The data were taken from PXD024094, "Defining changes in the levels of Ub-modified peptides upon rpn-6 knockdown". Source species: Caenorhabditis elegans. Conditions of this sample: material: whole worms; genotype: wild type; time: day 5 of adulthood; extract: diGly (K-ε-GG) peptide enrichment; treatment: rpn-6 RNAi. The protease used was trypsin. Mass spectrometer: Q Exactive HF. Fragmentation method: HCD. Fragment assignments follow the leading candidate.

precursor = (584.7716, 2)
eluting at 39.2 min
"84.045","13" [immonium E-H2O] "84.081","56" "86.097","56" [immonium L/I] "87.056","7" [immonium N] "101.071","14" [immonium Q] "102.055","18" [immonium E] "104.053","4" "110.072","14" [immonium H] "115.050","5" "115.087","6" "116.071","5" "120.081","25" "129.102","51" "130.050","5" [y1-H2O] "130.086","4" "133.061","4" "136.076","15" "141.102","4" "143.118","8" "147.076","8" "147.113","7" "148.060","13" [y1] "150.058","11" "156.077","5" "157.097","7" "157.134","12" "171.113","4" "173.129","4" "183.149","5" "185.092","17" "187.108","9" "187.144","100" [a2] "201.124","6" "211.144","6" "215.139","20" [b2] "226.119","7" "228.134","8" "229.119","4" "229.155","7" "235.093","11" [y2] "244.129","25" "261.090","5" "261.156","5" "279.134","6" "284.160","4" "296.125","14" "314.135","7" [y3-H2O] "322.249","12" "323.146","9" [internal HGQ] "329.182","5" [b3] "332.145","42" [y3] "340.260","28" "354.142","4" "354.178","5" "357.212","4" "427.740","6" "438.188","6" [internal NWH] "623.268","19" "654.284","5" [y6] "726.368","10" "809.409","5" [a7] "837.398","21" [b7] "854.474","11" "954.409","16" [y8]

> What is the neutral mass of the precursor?
It is 1167.529 Da, since (m/z − 1.00728) × 2 gives that value.

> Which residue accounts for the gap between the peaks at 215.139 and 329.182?
The observed gap, 114.043, agrees with the residue mass of asparagine (N), 114.043.

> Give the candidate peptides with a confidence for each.
* TINWHGQPSE - 99%